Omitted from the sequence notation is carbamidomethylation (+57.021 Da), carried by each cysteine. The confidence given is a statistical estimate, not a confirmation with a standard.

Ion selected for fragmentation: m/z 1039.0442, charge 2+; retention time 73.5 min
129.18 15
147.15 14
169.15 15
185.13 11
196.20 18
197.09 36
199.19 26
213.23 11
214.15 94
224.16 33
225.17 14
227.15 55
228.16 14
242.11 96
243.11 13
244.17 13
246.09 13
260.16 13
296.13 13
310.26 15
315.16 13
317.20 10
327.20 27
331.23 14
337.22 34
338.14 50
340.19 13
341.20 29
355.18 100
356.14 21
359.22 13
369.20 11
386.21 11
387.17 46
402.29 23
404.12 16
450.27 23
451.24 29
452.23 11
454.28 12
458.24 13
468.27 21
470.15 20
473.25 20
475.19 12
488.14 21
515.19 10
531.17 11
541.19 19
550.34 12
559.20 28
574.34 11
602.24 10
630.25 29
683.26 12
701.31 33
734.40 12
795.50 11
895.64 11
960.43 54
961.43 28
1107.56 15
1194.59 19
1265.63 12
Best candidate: QLILVNMASFPECTAAAIK
Probability: 99%
Lower-ranked matches: none
Formula: C92H153N23O27S2
Calculated monoisotopic mass: 2076.0748 Da
Intensity explained: 54%
Source protein: Ribosome-recycling factor, mitochondrial (MRRF, Q96E11)
Taxon: Homo sapiens
Observed mass: 2076.074 Da
Order taken from the database: Q1-L2, V5-M7, P11-E12
Fragment matches:
129.18 15 unknown
147.15 14 y1
169.15 15 unknown
185.13 11 unknown
196.20 18 unknown
197.09 36 unknown
199.19 26 unknown
213.23 11 unknown
214.15 94 a2
224.16 33 b2-H2O
225.17 14 unknown
227.15 55 unknown
228.16 14 unknown
242.11 96 b2
243.11 13 unknown
244.17 13 unknown
246.09 13 unknown
260.16 13 y2
296.13 13 unknown
310.26 15 unknown
315.16 13 unknown
317.20 10 unknown
327.20 27 a3
331.23 14 y3
337.22 34 b3-H2O
338.14 50 b3-NH3
340.19 13 unknown
341.20 29 unknown
355.18 100 b3
356.14 21 b3 13C
359.22 13 unknown
369.20 11 unknown
386.21 11 unknown
387.17 46 unknown
402.29 23 y4
404.12 16 unknown
450.27 23 b4-H2O
451.24 29 b4-NH3
452.23 11 b4-NH3 13C
454.28 12 unknown
458.24 13 unknown
468.27 21 b4
470.15 20 unknown
473.25 20 y5
475.19 12 unknown
488.14 21 unknown
515.19 10 unknown
531.17 11 unknown
541.19 19 unknown
550.34 12 b5-NH3
559.20 28 unknown
574.34 11 y6
602.24 10 unknown
630.25 29 unknown
683.26 12 unknown
701.31 33 unknown
734.40 12 y7
795.50 11 b7-NH3
895.64 11 unknown
960.43 54 y9
961.43 28 y9 13C
1107.56 15 y10
1194.59 19 y11
1265.63 12 y12

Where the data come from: Organism: Homo sapiens. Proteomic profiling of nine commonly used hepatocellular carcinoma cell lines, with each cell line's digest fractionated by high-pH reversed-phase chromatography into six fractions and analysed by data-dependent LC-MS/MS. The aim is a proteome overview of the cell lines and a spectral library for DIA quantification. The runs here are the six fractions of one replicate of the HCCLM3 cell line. Experimental condition: run type: fraction series; strain: HCCLM3; material: cultured cells; health: hepatocellular carcinoma; medium: DMEM with 10% fetal bovine serum; extract: whole-cell lysate tryptic peptides, high-pH reversed-phase fractionated; fraction: 1. Protein digestion was performed with trypsin. Acquired on Q Exactive HF with HCD. Fragments were measured at unit resolution, so match them within 0.5 m/z.